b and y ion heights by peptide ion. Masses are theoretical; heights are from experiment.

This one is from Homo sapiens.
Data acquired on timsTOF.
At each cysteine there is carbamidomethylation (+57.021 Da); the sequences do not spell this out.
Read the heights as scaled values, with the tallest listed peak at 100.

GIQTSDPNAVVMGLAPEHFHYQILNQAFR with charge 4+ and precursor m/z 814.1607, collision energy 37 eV
	400.219 55 "b4"
	487.251 15 "b5"
	521.283 44 "y4"
	602.278 64 "b6"
	635.326 21 "y5"
	645.341 44 "y10++"
	748.410 60 "y6"
	787.405 43 "y12++"
	813.374 24 "b8"
	884.411 48 "b9"
	900.452 33 "y14++"
	935.971 27 "y15++"
	983.479 51 "b10"
	992.513 58 "y16++"
	1021.024 37 "y17++"
	1082.548 20 "b11"
	1086.544 100 "y18++"
	1136.078 45 "y19++"
	1185.612 31 "y20++"
	1270.610 42 "b13"

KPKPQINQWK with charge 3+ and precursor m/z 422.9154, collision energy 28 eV
	333.192 38 "y2"
	457.248 74 "y7++"
	461.251 46 "y3"
	569.822 76 "y9++"
	575.294 100 "y4"
	579.361 45 "b5"
	688.378 53 "y5"
	692.445 69 "b6"
	816.436 26 "y6"
	913.489 85 "y7"
	934.547 19 "b8"
	1041.584 27 "y8"

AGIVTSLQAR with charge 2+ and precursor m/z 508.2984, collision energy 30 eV
	242.150 16 "b3"
	341.218 14 "b4"
	374.215 18 "y3"
	487.299 5 "y4"
	574.331 30 "y5"
	675.378 100 "y6"
	774.447 51 "y7"
	887.531 3 "y8"
	944.552 16 "y9"

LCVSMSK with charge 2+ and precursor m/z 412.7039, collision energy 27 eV
	365.185 69 "y3"
	373.190 66 "b3"
	452.217 100 "y4"
	460.222 89 "b4"
	551.286 64 "y5"
	711.316 40 "y6"

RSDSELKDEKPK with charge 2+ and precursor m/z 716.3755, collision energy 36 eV
	359.167 68 "b3"
	372.261 39 "y3"
	446.199 100 "b4"
	501.303 57 "y4"
	575.242 63 "b5"
	744.425 43 "y6"
	816.421 77 "b7"
	931.448 27 "b8"
	1060.491 34 "b9"
	1188.585 66 "b10"
	1188.611 51 "y10"